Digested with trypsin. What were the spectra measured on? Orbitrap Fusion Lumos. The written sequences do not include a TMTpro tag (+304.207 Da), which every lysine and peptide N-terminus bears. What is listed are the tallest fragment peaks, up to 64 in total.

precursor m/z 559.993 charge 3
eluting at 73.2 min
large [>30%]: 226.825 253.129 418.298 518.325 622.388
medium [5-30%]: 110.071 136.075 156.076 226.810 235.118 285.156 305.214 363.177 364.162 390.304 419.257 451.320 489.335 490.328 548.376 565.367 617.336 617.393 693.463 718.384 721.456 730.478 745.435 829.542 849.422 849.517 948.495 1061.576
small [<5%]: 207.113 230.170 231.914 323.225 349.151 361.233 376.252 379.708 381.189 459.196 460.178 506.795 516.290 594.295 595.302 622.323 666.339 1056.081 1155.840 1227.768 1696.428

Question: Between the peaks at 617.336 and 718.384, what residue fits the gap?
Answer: The spacing of 101.048 matches threonine (T), whose residue mass is 101.048.

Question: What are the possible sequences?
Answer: NVVLVMTTNAGVR
Probability: 99%

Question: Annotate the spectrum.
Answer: 516.290: y5 | 617.336: y6 | 718.384: y7 | 849.422: y8 | 948.495: y9 | 1061.576: y10 | 419.257: b1 | 518.325: b2 | 617.393: b3 | 730.478: b4 | 829.542: b5 | 490.328: a2 | 305.214: tag ion